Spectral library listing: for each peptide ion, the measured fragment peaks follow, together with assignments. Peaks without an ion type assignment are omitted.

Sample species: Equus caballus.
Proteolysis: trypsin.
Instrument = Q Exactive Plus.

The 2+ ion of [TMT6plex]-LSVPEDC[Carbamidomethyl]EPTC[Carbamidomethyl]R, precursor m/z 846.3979
m_z=133.043 | h=0.082 | id=Imm-C(cam)
m_z=175.119 | h=0.251 | id=y1
m_z=199.108 | h=0.073 | id=internal PT
m_z=227.102 | h=0.092 | id=internal PE
m_z=230.170 | h=1.000 | id=tag ion
m_z=315.259 | h=0.198 | id=a1
m_z=343.254 | h=0.260 | id=b1
m_z=430.291 | h=0.366 | id=b2
m_z=501.363 | h=0.151 | id=a3
m_z=516.222 | h=0.119 | id=y4-NH3
m_z=529.355 | h=0.294 | id=b3
m_z=533.249 | h=0.280 | id=y4
m_z=822.320 | h=0.248 | id=y6
m_z=870.480 | h=0.114 | id=b6
m_z=1159.531 | h=0.087 | id=b8
m_z=1163.438 | h=0.286 | id=y9
m_z=1349.522 | h=0.093 | id=y11
Posterior probability: 0.99

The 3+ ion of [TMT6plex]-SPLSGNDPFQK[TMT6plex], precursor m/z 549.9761
m_z=101.071 | h=0.101 | id=Imm-Q
m_z=120.081 | h=0.475 | id=Imm-F
m_z=145.061 | h=0.082 | id=internal SG
m_z=172.071 | h=0.098 | id=internal GN
m_z=217.133 | h=0.522 | id=internal PF-CO
m_z=230.170 | h=0.914 | id=tag ion
m_z=245.128 | h=0.183 | id=internal PF
m_z=259.104 | h=0.083 | id=internal SGN
m_z=289.207 | h=0.140 | id=a1
m_z=317.202 | h=0.542 | id=b1
m_z=374.130 | h=0.112 | id=internal SGND
m_z=374.731 | h=0.253 | id=y4²⁺
m_z=376.275 | h=1.000 | id=y1
m_z=486.324 | h=0.099 | id=y2-H2O
m_z=487.308 | h=0.346 | id=y2-NH3
m_z=499.343 | h=0.213 | id=a3
m_z=504.334 | h=0.994 | id=y2
m_z=527.339 | h=0.559 | id=b3
m_z=614.371 | h=0.255 | id=b4
m_z=651.402 | h=0.489 | id=y3
m_z=671.390 | h=0.230 | id=b5
m_z=748.455 | h=0.372 | id=y4
m_z=785.435 | h=0.208 | id=b6
m_z=883.435 | h=0.118 | id=b7-NH3
m_z=900.460 | h=0.544 | id=b7
Posterior probability: 0.99

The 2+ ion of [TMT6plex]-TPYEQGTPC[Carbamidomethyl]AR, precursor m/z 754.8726
m_z=175.119 | h=0.195 | id=y1
m_z=230.170 | h=1.000 | id=tag ion
m_z=246.154 | h=0.053 | id=y2
m_z=303.223 | h=0.253 | id=a1
m_z=331.217 | h=0.533 | id=b1
m_z=486.211 | h=0.167 | id=y4-NH3
m_z=503.239 | h=0.133 | id=y4
m_z=661.301 | h=0.063 | id=y6
m_z=720.365 | h=0.068 | id=b4
m_z=745.866 | h=0.083 | id=precursor-H2O²⁺
m_z=789.362 | h=0.115 | id=y7
m_z=905.441 | h=0.055 | id=b6
m_z=918.392 | h=0.065 | id=y8
m_z=1006.514 | h=0.085 | id=b7
m_z=1178.524 | h=0.447 | id=y10
Posterior probability: 0.99